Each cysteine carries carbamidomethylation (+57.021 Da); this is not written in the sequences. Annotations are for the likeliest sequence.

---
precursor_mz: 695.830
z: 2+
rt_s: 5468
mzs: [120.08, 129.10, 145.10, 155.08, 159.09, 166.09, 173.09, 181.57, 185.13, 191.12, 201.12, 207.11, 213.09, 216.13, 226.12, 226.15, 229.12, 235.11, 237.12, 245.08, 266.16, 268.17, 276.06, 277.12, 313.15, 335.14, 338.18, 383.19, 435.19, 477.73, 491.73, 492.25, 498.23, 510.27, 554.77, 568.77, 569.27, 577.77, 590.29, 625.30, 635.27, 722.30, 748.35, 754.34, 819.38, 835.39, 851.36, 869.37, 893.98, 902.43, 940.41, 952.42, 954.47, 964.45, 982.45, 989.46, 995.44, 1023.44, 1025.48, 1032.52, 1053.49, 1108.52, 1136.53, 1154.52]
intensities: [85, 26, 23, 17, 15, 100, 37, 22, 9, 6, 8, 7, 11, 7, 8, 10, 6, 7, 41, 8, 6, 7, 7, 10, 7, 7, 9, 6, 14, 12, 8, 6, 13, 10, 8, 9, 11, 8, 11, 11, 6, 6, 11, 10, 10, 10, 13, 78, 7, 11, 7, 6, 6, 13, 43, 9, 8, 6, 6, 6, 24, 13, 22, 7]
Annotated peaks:
* 166.09 = y1
* 237.12 = y2
* 338.18 = y3
* 235.11 = b2
* 510.27 = b4
* 625.30 = b5
* 754.34 = b6
* 869.37 = b7
* 435.19 = b7^2
* 982.45 = b8
* 491.73 = b8^2
* 1053.49 = b9
* 1154.52 = b10
* 577.77 = b10^2
* 748.35 = y7-H2O
* 851.36 = b7-H2O
* 964.45 = b8-H2O
* 1136.53 = b10-H2O
* 568.77 = b10-H2O^2
* 207.11 = a2
* 145.10 = internal AT-CO
* 155.08 = internal AT-H2O
* 173.09 = internal AT
* 185.13 = internal LA
* 201.12 = internal DL-CO
* 216.13 = internal SK
* 229.12 = internal DL
* 245.08 = internal DE
* 120.08 = F immonium
* 569.27 = b10-H2O^2 13C
Top candidate: FSKFDEDLATAF 0.99
PTMs: none
Formula: C65H91N13O21
Calculated mass: 1389.6452 Da
Intensity explained: 68%
Bonds covered: 9 of 11
Organism: Homo sapiens
Measured neutral mass: 1389.645 Da

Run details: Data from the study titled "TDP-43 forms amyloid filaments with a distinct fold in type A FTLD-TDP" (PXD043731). Sample organism: Homo sapiens. enzyme=chymotrypsin. Instrument and fragmentation method: Orbitrap Eclipse, HCD.